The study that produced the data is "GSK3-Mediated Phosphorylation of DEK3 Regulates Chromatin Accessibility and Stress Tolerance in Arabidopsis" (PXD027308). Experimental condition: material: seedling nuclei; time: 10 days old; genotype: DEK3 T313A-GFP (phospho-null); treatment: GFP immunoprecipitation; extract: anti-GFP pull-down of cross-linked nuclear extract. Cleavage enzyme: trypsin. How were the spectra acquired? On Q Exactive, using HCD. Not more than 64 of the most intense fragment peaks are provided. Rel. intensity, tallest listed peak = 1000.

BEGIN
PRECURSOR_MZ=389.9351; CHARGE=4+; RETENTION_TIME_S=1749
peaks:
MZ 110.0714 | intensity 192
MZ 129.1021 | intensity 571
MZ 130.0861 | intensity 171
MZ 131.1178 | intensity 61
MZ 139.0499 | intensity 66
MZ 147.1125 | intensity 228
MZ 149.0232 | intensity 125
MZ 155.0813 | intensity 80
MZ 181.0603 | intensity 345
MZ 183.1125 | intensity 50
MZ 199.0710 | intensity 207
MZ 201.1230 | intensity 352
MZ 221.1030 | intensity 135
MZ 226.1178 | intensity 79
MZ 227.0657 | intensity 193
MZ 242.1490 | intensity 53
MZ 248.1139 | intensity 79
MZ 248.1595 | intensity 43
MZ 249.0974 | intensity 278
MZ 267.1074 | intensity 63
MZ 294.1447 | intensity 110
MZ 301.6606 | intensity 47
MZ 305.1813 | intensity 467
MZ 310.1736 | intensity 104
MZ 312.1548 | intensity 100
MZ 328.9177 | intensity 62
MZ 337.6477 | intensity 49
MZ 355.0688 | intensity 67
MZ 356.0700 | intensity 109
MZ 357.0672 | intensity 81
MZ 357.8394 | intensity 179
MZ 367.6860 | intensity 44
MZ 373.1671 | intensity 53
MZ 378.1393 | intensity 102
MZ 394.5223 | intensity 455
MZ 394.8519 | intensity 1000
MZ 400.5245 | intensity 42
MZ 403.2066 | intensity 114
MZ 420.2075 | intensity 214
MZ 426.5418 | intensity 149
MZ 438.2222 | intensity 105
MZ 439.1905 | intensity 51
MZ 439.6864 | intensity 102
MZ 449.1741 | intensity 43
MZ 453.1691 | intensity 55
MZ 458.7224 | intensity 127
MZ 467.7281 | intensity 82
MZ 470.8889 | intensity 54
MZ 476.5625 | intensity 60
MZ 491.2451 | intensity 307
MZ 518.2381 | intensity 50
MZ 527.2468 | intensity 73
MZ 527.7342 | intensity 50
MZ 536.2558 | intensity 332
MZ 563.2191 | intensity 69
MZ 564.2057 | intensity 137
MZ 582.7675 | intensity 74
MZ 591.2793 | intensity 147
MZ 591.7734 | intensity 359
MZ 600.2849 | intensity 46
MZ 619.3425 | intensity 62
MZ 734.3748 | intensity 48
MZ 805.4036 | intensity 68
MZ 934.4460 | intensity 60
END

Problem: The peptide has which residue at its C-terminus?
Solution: Lysine, written K.

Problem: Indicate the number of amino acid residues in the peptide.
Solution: A total of 14 residues.

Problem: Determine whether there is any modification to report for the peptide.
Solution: Yes - deamidation on N11.

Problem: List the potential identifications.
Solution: EDIQHEADKAN[Deamidated]GTK (very strong)

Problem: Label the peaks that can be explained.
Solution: 129.1021 [y1-H2O] | 305.1813 [y3] | 591.7734 [y11-NH3^2+] | 536.2558 [y10^2+] | 491.2451 [y5] | 249.0974 [int. HE-H2O] | 147.1125 [y1] | 420.2075 [y4] | 227.0657 [b2-H2O] | 110.0714 [imm H] | 357.8394 [y10^3+] | 130.0861 [y1-NH3] | 591.2793 [y11-H2O^2+] | 458.7224 [y9-H2O^2+] | 403.2066 [y8^2+] | 438.2222 [y12^3+] | 310.1736 [y6^2+] | 312.1548 [y9^3+] | 467.7281 [y9^2+] | 527.2468 [y10-H2O^2+] | 805.4036 [y8] | 267.1074 [int. HE] | 619.3425 [y6] | 328.9177 [y12^4+] | 476.5625 [y13^3+] | 934.4460 [y9] | 453.1691 [int. HEAD] | 242.1490 [int. IQ] | 301.6606 [y6-NH3^2+] | 600.2849 [y11^2+] | 367.6860 [y7^2+] | 248.1595 [y2] | 400.5245 [y11^3+]